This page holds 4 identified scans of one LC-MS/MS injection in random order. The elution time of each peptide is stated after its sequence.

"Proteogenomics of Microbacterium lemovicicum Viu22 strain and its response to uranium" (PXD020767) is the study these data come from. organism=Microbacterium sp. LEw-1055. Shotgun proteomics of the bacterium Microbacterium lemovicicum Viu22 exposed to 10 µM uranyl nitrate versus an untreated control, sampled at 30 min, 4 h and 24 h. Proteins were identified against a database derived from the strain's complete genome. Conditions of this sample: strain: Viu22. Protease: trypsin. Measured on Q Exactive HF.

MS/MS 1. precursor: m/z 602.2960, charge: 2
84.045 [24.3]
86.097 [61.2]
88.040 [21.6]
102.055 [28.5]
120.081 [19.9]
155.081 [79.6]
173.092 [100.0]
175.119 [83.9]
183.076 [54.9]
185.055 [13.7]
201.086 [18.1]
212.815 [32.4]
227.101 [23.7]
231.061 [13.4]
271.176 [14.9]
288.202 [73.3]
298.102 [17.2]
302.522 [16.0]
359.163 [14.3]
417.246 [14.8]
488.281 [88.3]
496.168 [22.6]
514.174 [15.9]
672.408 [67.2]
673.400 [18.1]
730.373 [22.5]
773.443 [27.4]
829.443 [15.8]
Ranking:
* EADDTALAELR [0.99]
Assigned peaks: 84.05 = E-H2O immonium; 86.10 = L/I immonium; 88.04 = D immonium; 102.06 = a1+; 173.09 = a2+; 175.12 = y1+; 183.08 = b2-H2O+; 201.09 = b2+; 231.06 = int. DD; 271.18 = y2-NH3+; 288.20 = y2+; 298.10 = b3-H2O+; 417.25 = y3+; 488.28 = y4+; 514.17 = b5-H2O+; 672.41 = y6+; 773.44 = y7+
Elution time: 55.8 minutes

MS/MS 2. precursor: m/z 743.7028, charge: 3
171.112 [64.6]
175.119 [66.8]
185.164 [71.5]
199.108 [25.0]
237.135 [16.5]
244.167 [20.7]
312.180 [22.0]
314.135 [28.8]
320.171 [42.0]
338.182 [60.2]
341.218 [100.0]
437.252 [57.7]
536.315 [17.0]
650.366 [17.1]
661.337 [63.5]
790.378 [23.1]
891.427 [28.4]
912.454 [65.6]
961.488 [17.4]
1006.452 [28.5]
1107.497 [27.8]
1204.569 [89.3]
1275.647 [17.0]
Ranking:
* ISHVVNFDIPTDTESYVHR [0.99]
Assigned peaks: 171.11 = int. PT-CO; 175.12 = y1+; 199.11 = int. PT; 237.14 = int. HV; 312.18 = y2+; 314.14 = int. PTD; 320.17 = b3-H2O+; 338.18 = b3+; 437.25 = b4+; 536.32 = b5+; 650.37 = b6+; 661.34 = y5+; 790.38 = y6+; 891.43 = y7+; 912.45 = b8+; 1006.45 = y8+; 1107.50 = y9+; 1204.57 = y10+
Elution time: 67.0 minutes

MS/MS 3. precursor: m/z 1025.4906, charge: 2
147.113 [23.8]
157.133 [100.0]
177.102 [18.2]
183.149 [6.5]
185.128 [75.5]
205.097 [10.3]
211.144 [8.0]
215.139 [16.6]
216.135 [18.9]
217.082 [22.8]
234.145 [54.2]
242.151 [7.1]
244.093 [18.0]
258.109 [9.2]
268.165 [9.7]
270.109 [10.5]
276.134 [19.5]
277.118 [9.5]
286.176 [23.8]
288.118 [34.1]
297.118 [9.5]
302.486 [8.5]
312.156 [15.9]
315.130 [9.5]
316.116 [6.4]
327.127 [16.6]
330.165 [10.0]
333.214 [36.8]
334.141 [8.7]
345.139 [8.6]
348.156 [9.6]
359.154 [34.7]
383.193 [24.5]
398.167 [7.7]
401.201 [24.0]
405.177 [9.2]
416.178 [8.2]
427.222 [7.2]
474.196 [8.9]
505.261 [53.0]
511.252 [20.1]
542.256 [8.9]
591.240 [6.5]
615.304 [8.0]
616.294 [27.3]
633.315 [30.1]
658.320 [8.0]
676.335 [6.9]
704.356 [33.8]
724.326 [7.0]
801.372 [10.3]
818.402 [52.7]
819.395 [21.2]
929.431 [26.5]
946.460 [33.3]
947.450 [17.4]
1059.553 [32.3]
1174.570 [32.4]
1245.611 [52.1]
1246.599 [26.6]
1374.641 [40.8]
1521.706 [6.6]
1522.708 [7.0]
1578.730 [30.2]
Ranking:
* ALTDAGFEADIQNAQGDVSK [0.99]
Assigned peaks: 147.11 = y1+; 157.13 = a2+; 177.10 = int. GF-CO; 185.13 = b2+; 205.10 = int. GF; 215.14 = int. LT; 216.14 = y2-H2O+; 217.08 = int. TD; 234.15 = y2+; 242.15 = int. IQ; 244.09 = int. DAG; 268.17 = b3-H2O+; 270.11 = int. TDA-H2O; 276.13 = int. AGF; 277.12 = int. FE; 286.18 = b3+; 288.12 = int. TDA; 312.16 = int. LTD-H2O; 316.12 = int. EAD; 330.17 = int. LTD; 333.21 = y3+; 334.14 = int. GFE; 345.14 = int. TDAG; 348.16 = int. FEA; 359.15 = int. GDVS; 383.19 = b4-H2O+; 401.20 = b4+; 405.18 = int. AGFE; 505.26 = y5+; 511.25 = b6-H2O+; 615.30 = y6-H2O+; 616.29 = y6-NH3+; 633.32 = y6+; 658.32 = b7-H2O+; 676.34 = b7+; 704.36 = y7+; 801.37 = y8-NH3+; 818.40 = y8+; 929.43 = y9-NH3+; 946.46 = y9+; 1059.55 = y10+; 1174.57 = y11+; 1245.61 = y12+; 1374.64 = y13+; 1521.71 = y14+; 1522.71 = y14+ M+1; 1578.73 = y15+
Elution time: 76.6 minutes

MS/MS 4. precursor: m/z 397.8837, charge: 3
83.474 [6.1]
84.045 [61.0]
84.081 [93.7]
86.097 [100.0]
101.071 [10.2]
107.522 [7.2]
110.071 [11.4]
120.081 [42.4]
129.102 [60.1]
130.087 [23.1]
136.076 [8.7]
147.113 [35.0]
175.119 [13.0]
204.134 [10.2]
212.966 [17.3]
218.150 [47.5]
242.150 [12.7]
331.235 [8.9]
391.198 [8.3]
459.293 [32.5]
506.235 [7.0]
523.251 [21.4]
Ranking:
* KFDDQVGAIAK [0.99]
Assigned peaks: 84.05 = Q-NH3 immonium; 84.08 = K-NH3 immonium; 86.10 = L/I immonium; 101.07 = Q immonium; 120.08 = F immonium; 129.10 = y1-H2O+; 130.09 = y1-NH3+; 147.11 = y1+; 218.15 = y2+; 242.15 = int. GAI; 331.24 = y3+; 391.20 = b3+; 459.29 = y5+
Elution time: 34.4 minutes